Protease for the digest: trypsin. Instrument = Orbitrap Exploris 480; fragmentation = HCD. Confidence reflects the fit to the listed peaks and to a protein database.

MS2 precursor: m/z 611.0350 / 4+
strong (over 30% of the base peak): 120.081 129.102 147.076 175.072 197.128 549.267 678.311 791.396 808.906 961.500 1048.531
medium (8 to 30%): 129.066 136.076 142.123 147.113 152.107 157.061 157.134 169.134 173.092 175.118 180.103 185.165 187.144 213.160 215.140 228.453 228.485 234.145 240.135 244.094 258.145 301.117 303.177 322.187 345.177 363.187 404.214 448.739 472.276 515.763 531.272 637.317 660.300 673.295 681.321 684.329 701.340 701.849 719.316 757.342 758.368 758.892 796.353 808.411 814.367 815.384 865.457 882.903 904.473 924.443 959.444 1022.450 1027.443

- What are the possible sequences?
  LTALDYHNPAGFNCKDETEFR
Estimated confidence: firm

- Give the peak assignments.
  immonium F at 120.081, immonium Y at 136.076, y1 at 175.118, a2 at 187.144, b2-18 at 197.128, b2 at 215.140, y2 at 322.187, b15(3+) at 549.267, y11(2+) at 673.295, y5 at 681.321, y18(3+) at 719.316, y13(2+) at 757.342, y6 at 796.353, y14(2+) at 814.367, y15(2+) at 882.903, y7 at 924.443, y8 at 1027.443
Likely also present: SSSGLLEWESK, 2+, precursor 611.80. Ions: y1 at 147.113, b2 at 175.072, y2 at 234.145, y3 at 363.187, y5 at 678.311, y6 at 791.396, y7 at 904.473, y8 at 961.500, y9 at 1048.531